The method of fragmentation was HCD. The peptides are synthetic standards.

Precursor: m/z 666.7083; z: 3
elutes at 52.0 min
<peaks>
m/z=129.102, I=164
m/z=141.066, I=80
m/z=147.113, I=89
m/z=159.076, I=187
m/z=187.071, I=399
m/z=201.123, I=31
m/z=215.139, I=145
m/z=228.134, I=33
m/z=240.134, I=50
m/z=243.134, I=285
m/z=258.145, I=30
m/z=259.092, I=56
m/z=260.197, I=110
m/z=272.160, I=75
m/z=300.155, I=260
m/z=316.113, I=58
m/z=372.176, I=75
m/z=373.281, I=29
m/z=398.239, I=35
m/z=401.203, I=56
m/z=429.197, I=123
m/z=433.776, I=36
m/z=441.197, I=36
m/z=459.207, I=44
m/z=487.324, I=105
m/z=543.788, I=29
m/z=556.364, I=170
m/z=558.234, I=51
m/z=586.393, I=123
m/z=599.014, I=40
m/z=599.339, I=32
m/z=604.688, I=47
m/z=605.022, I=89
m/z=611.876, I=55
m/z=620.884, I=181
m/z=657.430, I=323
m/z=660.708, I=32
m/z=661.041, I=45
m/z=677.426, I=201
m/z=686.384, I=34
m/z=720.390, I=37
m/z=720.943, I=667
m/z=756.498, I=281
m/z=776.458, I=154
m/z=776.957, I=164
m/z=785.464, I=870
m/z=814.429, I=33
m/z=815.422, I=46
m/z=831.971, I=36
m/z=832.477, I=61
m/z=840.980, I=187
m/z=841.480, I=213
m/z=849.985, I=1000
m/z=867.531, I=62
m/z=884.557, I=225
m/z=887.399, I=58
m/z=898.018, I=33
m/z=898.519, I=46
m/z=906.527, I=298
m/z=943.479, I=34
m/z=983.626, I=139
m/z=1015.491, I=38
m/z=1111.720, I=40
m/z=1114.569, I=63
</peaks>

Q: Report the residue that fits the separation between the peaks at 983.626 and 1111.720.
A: The residue matching the gap of 128.094 is lysine (K), residue mass 128.095.

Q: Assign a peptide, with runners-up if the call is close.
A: GEIEESLEKVQVAVNILK (confident, 99%)

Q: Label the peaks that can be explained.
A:
mz,ion
849.99,y15++
785.46,y14++
720.94,y13++
187.07,b2+
657.43,y6+
906.53,y16++
243.13,int EI
756.50,y7+
300.16,b3+
884.56,y8+
841.48,y15-NH3++
677.43,y12++
840.98,y15-H2O++
159.08,a2+
620.88,y11++
556.36,y10++
776.96,y14-NH3++
129.10,y1-H2O+
776.46,y14-H2O++
215.14,int EI-CO
983.63,y9+
586.39,y5+
429.20,b4+
260.20,y2+
487.32,y4+
147.11,y1+
605.02,y16+++ M+1
372.18,int EIE
272.16,a3+
1114.57,b10+
867.53,y8-NH3+
887.40,b8+
401.20,a4+
259.09,int EE
611.88,y11-H2O++
240.13,int EK-H2O
604.69,y16+++
898.52,y16-NH3++ M+1
661.04,prec-H2O+++ M+1
459.21,int IEES
1111.72,y10+
1015.49,b9+
398.24,int VQVA
898.02,y16-NH3++
228.13,int VQ
660.71,prec-H2O+++
201.12,int SL
258.15,int EK
373.28,y3+